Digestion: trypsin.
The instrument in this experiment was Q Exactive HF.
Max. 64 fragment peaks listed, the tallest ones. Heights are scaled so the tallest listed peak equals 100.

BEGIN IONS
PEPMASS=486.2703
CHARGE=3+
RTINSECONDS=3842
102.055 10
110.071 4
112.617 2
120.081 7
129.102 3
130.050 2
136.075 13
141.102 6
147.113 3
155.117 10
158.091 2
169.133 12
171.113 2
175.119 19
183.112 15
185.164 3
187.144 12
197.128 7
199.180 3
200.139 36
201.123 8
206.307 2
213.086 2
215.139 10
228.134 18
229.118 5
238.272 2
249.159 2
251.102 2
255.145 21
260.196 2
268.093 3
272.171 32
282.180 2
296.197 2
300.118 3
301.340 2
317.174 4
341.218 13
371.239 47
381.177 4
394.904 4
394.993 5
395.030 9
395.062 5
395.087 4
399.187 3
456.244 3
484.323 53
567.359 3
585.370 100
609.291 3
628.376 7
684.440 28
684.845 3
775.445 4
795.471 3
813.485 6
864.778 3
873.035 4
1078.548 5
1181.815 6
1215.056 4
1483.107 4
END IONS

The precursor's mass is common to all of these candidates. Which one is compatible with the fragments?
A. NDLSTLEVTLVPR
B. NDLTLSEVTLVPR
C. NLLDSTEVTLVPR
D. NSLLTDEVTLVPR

Candidate C, NLLDSTEVTLVPR.

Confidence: very strong
Peak labels: [(102.055, "immonium E"), (158.091, "y1-NH3"), (169.133, "int. VP-CO"), (175.119, "y1"), (183.112, "int. VT-H2O"), (187.144, "int. TL-CO"), (197.128, "int. VP"), (200.139, "a2"), (201.123, "int. VT"), (215.139, "int. TL"), (228.134, "b2"), (229.118, "int. LD"), (255.145, "y2-NH3"), (272.171, "y2"), (341.218, "b3"), (371.239, "y3"), (456.244, "b4"), (484.323, "y4"), (567.359, "y5-H2O"), (585.370, "y5"), (684.440, "y6"), (795.471, "y7-H2O"), (813.485, "y7")]